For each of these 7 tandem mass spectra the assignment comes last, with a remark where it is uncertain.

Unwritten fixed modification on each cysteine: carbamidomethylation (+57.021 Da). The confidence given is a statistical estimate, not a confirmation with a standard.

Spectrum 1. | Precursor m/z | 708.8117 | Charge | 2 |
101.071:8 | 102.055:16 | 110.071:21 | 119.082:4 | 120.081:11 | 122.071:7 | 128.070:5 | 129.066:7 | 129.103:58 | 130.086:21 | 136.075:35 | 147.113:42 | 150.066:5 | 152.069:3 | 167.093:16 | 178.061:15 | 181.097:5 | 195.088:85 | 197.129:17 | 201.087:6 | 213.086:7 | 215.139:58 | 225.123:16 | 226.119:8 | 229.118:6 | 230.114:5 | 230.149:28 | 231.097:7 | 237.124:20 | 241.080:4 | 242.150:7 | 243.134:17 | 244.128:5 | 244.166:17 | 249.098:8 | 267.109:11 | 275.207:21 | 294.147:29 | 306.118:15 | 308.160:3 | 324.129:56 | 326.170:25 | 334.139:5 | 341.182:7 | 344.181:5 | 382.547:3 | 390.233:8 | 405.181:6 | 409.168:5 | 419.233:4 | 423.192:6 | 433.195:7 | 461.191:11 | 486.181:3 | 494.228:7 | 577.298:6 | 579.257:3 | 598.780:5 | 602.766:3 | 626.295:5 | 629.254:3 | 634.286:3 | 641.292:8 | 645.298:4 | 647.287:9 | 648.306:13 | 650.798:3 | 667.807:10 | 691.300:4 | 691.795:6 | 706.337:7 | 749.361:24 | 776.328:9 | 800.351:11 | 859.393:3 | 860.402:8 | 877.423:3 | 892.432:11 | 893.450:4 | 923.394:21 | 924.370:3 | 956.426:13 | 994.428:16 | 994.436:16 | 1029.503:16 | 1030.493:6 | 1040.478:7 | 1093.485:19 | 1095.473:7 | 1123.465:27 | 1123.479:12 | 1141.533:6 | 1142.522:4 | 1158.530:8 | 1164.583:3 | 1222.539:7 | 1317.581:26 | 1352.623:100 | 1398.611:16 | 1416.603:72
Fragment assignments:
y(1) +K 147.113
y(2) +M(ox) 294.147
y(3) +E 423.192
y(4) +A 494.228
y(5) +F 641.292
y(8) +SVE 956.426
y(9) +H 1093.485
y(10) +E 1222.539
b(2) +GH 195.088
b(3) +E 324.129
b(4) +H 461.191
b(6) +SV 647.287
b(7) +E 776.328
b(8) +F 923.394
b(9) +A 994.436
b(10) +E 1123.479
y(1)-H2O 129.103
y(1)-NH3 130.086
y(2)-CH4SO 230.149
y(3)-H2O 405.181
y(5)-CH4SO 577.298
y(6)-CH4SO 706.337
y(9)-CH4SO 1029.503
y(10)-H2O^2 602.766
b(3)-H2O 306.118
a(2) 167.093
a(4) 433.195
immonium E 102.055
immonium H 110.071
immonium F 120.081
Call: GHEHSVEFAEM(ox)K - secure
Formula: C60H89N17O21S
Precursor mass error: -3.6 ppm
Precursor neutral mass: 1415.609 Da
Stretches of unproven order: G1-H2, S5-V6

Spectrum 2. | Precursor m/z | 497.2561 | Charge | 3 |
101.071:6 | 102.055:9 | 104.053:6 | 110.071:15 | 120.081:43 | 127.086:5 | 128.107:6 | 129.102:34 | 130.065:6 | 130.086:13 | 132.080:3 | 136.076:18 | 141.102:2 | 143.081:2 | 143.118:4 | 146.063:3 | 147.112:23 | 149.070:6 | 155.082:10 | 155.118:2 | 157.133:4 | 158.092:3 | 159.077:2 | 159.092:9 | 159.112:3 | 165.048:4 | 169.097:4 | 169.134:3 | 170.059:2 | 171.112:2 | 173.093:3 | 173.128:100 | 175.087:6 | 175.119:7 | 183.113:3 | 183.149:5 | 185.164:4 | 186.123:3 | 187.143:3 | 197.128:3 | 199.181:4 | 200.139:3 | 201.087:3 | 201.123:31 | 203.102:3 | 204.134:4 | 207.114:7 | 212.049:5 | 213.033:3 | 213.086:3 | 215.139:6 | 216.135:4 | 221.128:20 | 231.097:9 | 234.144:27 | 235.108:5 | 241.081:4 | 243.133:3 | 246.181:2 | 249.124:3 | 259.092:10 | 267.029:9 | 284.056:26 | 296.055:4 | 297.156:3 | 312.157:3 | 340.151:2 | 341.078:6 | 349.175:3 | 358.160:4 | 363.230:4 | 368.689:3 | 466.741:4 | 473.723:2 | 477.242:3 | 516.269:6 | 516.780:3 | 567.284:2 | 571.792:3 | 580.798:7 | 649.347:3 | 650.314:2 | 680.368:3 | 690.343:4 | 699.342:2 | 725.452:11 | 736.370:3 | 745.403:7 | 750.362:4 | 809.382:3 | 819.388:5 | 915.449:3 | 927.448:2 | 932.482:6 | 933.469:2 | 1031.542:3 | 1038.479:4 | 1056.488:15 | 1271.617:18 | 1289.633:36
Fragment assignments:
y(1) +K 147.112
y(2) +S 234.144
y(3) +D 349.175
y(3)^2 175.087
y(6) +RAN 690.343
y(7) +E 819.388
y(8) +I 932.482
y(8)^2 466.741
y(9) +V 1031.542
y(9)^2 516.269
y(10)^2 +E 580.798
y(11) +E 1289.633
b(2) +SL 201.123
y(1)-H2O 129.102
y(1)-NH3 130.086
y(2)-H2O 216.135
y(8)-NH3 915.449
y(10)-H2O^2 571.792
y(11)-H2O 1271.617
b(2)-H2O 183.113
b(3)-H2O 312.157
a(2) 173.128
EEV-H2O internal 340.151
EEV internal 358.160
immonium E 102.055
Call: SLEEVIERANDSK - secure
Formula: C61H104N18O25
Precursor mass error: +3.0 ppm
Precursor neutral mass: 1488.746 Da
Stretches of unproven order: S1-L2, R8-N10

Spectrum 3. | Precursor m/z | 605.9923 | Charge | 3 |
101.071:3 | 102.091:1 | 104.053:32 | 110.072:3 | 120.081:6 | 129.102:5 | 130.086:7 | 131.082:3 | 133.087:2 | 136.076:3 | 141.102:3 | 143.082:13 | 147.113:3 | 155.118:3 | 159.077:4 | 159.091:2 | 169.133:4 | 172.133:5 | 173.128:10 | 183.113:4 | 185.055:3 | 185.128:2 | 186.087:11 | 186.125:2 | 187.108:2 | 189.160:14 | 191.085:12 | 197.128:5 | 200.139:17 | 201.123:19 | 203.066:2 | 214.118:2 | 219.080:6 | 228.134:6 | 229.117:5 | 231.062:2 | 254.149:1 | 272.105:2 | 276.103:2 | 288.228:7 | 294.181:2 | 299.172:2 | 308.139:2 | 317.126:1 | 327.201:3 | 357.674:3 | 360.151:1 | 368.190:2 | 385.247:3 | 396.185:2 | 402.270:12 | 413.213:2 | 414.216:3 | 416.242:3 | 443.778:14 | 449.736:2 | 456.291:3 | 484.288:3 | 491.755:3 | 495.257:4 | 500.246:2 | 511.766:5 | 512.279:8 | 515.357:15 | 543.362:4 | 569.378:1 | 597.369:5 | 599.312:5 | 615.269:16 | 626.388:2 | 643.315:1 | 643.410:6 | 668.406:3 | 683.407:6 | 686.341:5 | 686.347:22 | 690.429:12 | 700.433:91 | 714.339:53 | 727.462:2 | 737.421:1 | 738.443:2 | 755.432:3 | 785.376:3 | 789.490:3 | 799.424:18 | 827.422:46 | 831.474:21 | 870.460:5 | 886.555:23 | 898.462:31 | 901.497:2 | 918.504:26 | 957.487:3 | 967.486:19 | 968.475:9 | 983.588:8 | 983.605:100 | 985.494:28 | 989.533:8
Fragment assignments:
y(1) +K 147.113
y(7) 831.474
y(7)^2 416.242
y(8) +S 918.504
b(8) 898.462
b(8)^2 449.736
b(9) +S 985.494
y(1)-H2O 129.102
y(1)-NH3 130.086
y(2)-H2O 200.139
y(2)-NH3 201.123
b(9)-H2O 967.486
b(9)-NH3 968.475
a(1) 101.071
Call: QTELNPSKSQCLIVAK - uncertain
Precursor neutral mass: 1814.955 Da

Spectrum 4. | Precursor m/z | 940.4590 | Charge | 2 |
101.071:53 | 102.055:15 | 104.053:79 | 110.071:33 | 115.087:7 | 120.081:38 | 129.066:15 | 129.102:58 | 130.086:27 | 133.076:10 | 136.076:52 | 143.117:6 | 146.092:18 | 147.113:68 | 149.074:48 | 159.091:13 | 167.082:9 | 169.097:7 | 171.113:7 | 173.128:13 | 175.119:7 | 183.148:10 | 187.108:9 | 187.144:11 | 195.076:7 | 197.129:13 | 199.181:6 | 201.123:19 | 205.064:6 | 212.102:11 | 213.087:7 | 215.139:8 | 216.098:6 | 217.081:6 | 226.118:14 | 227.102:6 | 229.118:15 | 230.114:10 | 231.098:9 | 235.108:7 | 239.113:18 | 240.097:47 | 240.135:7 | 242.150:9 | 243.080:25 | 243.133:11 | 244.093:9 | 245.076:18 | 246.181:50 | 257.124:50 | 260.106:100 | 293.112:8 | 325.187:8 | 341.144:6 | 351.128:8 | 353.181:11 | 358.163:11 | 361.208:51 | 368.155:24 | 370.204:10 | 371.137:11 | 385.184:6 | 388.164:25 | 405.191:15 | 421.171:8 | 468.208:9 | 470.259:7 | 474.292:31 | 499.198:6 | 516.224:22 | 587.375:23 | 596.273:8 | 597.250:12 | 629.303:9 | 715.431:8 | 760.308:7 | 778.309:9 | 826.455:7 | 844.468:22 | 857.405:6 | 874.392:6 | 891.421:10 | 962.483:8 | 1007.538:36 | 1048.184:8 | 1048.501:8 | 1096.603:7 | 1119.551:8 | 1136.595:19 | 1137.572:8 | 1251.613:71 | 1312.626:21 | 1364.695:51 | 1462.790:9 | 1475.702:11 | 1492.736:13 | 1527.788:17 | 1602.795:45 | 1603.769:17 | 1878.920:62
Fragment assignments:
y(1) +K 147.113
y(2) +V 246.181
y(3) +D 361.208
y(4) +L 474.292
y(5) +L 587.375
y(6) +Q 715.431
y(7) +E 844.468
y(8) +Y 1007.538
y(9) +E 1136.595
y(10) +D 1251.613
y(11) +L 1364.695
y(12) +Q 1492.736
b(2) +MQ 260.106
b(3) +Q 388.164
b(4) +Q 516.224
b(5) +L 629.303
y(1)-H2O 129.102
y(1)-NH3 130.086
y(7)-H2O 826.455
y(9)-NH3 1119.551
y(13)-H2O 1602.795
y(13)-NH3 1603.769
b(2)-NH3 243.080
b(3)-NH3 371.137
b(4)-NH3 499.198
LD-CO internal 201.123
DE-CO internal 217.081
LD internal 229.118
QL internal 242.150
DE internal 245.076
QQ internal 257.124
EY internal 293.112
LDE internal 358.163
QQQ internal 385.184
YEQ internal 421.171
QLLD internal 470.259
immonium Q 101.071
immonium E 102.055
immonium M 104.053
immonium Y 136.076
Call: MQQQLDEYEQLLDVK - secure
Formula: C81H130N20O29S
Precursor mass error: +0.1 ppm
Precursor neutral mass: 1878.903 Da
Stretches of unproven order: M1-Q2

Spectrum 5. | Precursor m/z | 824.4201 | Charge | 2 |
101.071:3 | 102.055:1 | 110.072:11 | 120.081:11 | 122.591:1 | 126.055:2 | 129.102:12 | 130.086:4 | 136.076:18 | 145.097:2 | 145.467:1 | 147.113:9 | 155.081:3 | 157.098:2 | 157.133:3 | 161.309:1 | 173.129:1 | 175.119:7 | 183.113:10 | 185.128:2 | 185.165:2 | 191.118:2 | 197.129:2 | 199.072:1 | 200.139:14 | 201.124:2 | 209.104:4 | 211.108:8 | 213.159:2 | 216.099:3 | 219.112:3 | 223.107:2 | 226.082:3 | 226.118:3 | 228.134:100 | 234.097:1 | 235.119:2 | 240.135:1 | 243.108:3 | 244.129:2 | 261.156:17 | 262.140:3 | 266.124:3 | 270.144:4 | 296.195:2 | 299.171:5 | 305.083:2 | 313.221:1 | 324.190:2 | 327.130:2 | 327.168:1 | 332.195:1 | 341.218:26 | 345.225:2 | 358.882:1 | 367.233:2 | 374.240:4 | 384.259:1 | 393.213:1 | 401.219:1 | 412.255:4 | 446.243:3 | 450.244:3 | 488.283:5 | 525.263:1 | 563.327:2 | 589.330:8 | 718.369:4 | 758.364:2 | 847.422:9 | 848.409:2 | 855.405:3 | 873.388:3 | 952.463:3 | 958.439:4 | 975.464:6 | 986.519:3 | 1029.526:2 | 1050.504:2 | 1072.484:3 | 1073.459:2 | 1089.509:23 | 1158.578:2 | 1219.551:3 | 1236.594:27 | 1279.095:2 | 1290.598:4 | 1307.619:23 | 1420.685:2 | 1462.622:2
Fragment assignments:
y(1) +K 147.113
y(2) +N 261.156
y(3) +I 374.240
y(4) +N 488.283
y(5) +T 589.330
y(6) +E 718.369
y(7) +E 847.422
y(8) +Q 975.464
y(9) +N 1089.509
y(10) +F 1236.594
y(11) +A 1307.619
b(2) +LN 228.134
b(3) +I 341.218
b(4) +A 412.255
y(1)-H2O 129.102
y(1)-NH3 130.086
y(2)-NH3 244.129
y(8)-NH3 958.439
y(9)-NH3 1072.484
y(10)-NH3 1219.551
y(11)-NH3 1290.598
b(2)-NH3 211.108
b(3)-NH3 324.190
a(2) 200.139
a(3) 313.221
a(4) 384.259
IA-CO internal 157.133
IA internal 185.128
AF-CO internal 191.118
TN internal 216.099
AF internal 219.112
NQ internal 243.108
NIA internal 299.171
IAF internal 332.195
immonium Q 101.071
immonium E 102.055
immonium F 120.081
Call: LNIAFNQEETNINK - secure
Formula: C71H114N20O25
Precursor mass error: -0.5 ppm
Precursor neutral mass: 1646.826 Da
Stretches of unproven order: L1-N2

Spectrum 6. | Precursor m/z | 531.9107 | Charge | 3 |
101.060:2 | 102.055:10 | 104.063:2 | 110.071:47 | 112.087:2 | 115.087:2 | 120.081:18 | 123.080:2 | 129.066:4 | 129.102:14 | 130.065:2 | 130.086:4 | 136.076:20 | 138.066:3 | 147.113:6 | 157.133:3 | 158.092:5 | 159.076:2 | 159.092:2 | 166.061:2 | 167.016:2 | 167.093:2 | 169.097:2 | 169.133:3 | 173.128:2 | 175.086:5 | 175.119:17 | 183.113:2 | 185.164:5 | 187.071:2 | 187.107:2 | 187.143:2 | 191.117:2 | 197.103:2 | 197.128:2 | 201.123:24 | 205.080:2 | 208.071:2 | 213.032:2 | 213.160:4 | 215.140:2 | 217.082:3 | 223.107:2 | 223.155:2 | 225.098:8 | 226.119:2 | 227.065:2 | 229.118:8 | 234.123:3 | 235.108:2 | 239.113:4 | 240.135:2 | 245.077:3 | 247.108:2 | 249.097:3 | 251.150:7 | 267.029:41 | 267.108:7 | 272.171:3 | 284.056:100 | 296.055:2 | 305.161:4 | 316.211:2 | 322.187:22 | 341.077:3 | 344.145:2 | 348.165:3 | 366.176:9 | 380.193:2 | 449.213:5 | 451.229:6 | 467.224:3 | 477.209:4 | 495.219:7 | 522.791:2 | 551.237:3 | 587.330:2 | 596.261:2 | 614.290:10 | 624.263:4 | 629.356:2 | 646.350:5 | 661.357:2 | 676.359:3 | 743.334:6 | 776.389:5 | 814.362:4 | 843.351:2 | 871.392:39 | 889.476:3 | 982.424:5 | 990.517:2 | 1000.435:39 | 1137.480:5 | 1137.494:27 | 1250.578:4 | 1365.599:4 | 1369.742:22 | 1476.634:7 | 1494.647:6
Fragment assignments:
y(1) +R 175.119
y(2) +F 322.187
y(3) +E 451.229
y(3)^2 226.119
y(4) +Y 614.290
y(5) +E 743.334
y(7) +GA 871.392
y(8) +E 1000.435
y(9) +H 1137.494
y(10) +L 1250.578
y(11) +D 1365.599
y(12) +E 1494.647
b(2) +VE 229.118
b(3) +D 344.145
y(1)-NH3 158.092
y(2)-NH3 305.161
y(8)-H2O 982.424
y(12)-H2O 1476.634
a(2) 201.123
GA internal 129.066
EG-CO internal 159.076
EG internal 187.071
ED-CO internal 217.082
LH-CO internal 223.155
ED-H2O internal 227.065
HE-CO internal 239.113
ED internal 245.077
HE-H2O internal 249.097
LH internal 251.150
HE internal 267.108
DLH internal 366.176
LHE internal 380.193
EDLH internal 495.219
immonium E 102.055
immonium H 110.071
immonium R-NH3 112.087
immonium F 120.081
immonium Y 136.076
Call: VEDLHEGAEYEFR - secure
Formula: C70H100N18O25
Precursor mass error: -0.3 ppm
Precursor neutral mass: 1592.710 Da
Stretches of unproven order: G7-A8

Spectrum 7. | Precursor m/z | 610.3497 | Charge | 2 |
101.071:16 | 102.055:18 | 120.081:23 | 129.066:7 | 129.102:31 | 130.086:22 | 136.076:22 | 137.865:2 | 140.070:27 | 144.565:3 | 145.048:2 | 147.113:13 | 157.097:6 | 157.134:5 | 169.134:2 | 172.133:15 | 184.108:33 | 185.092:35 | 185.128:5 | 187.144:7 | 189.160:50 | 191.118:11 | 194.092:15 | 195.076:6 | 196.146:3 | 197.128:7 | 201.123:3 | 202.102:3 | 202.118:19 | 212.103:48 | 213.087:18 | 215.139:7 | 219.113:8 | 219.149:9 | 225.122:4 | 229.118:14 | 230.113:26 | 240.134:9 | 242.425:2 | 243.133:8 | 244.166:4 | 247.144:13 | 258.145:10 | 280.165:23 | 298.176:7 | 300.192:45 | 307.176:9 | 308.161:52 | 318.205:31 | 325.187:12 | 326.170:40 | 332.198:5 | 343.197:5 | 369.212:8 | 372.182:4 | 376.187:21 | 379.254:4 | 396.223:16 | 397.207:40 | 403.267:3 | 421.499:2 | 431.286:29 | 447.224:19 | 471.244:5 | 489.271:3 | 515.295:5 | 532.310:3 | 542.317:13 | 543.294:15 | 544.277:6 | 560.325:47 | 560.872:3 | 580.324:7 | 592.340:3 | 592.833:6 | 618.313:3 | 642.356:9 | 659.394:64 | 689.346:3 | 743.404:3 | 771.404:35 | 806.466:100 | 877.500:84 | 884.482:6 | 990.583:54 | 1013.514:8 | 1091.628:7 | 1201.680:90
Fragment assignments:
y(1) +K 147.113
y(6) 877.500
y(7) +I 990.583
y(8) +T 1091.628
b(2) +QT 230.113
b(3) +I 343.197
y(1)-H2O 129.102
y(1)-NH3 130.086
b(2)-H2O 212.103
b(2)-NH3 213.087
b(3)-H2O 325.187
b(3)-NH3 326.170
a(1) 101.071
a(2) 202.118
Call: QTIRM(ox)WLKK - probable; or QTIM(ox)RWLKK - outside chance
Formula: C55H94N16O13S
Precursor mass error: -4.8 ppm
Precursor neutral mass: 1218.685 Da
Stretches of unproven order: R4-K8

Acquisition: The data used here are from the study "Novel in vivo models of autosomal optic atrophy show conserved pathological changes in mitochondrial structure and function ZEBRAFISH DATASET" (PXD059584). The material is from Danio rerio. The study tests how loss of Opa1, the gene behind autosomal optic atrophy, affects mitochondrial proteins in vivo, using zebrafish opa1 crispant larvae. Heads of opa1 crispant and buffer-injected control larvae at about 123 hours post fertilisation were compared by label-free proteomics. Digestion enzyme: trypsin. The data come from Q Exactive. Where isotope peaks gave a fragment's charge, it was converted to its singly charged m/z.